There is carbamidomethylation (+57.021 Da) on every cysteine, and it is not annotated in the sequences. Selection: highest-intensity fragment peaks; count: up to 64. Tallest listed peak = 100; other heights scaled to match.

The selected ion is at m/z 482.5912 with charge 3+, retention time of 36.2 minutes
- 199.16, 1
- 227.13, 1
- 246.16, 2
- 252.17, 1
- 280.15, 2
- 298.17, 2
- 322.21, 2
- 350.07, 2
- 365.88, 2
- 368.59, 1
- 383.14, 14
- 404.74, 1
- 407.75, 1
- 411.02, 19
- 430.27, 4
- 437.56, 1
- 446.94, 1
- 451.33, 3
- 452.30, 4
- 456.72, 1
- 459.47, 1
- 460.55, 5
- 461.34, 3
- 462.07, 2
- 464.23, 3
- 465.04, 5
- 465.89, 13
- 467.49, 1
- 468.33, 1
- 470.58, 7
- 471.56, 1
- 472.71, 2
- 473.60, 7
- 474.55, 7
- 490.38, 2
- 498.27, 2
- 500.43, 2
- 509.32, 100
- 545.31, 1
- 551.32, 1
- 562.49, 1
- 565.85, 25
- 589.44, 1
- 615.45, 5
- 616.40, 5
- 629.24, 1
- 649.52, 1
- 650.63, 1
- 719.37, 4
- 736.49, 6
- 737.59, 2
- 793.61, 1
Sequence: ESVISAENREAIK
Confidence in the match: 0.99
Precursor neutral mass: 1444.752 Da
Assignments:
430.27	y7^2
465.89	y8^2
509.32	y9^2
565.85	y10^2
615.45	y11^2
498.27	b5-H2O
411.02	y11^3 or b4-H2O

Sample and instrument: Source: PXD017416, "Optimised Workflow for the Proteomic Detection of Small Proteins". The biological source of the sample is Bacillus subtilis subsp. subtilis str. 168. Conditions of this sample: strain: 168 trp+; material: cells; extract: Lys-C digest; method: LTQ Orbitrap Elite, CID. Spectra were acquired by CID fragmentation. The fragment scans are low resolution (about ±0.5 m/z).